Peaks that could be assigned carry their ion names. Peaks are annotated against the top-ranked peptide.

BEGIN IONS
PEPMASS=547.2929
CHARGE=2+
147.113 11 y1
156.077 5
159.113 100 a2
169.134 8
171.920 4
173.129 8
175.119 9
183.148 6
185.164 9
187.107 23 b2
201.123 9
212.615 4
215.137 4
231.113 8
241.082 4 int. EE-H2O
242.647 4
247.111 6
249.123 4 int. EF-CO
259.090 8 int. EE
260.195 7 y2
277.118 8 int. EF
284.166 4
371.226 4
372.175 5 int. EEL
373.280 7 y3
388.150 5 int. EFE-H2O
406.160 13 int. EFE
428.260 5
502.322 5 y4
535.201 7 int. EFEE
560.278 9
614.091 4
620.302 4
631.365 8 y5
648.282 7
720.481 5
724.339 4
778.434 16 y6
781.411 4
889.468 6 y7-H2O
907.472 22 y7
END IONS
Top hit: SVEFEELLK (confidence 99%)
Modified residues: none | Theoretical neutral mass: 1092.5703 Da | Mass error: +0.9 ppm | Bonds covered: 7 of 8 | Protein: Splicing factor 3A subunit 3 (SF3A3, Q12874) | Observed mass: 1092.571 Da | Peptide ends: one end was not made by the enzyme

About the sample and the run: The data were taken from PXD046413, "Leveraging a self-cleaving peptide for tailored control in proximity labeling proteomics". Source species: Homo sapiens. The sample: material: cells; extract: streptavidin pull-down of biotinylated proteins. The protease used was trypsin. Spectra from Q Exactive HF. Fragment m/z values are singly charged equivalents where a charge could be assigned, and as recorded otherwise.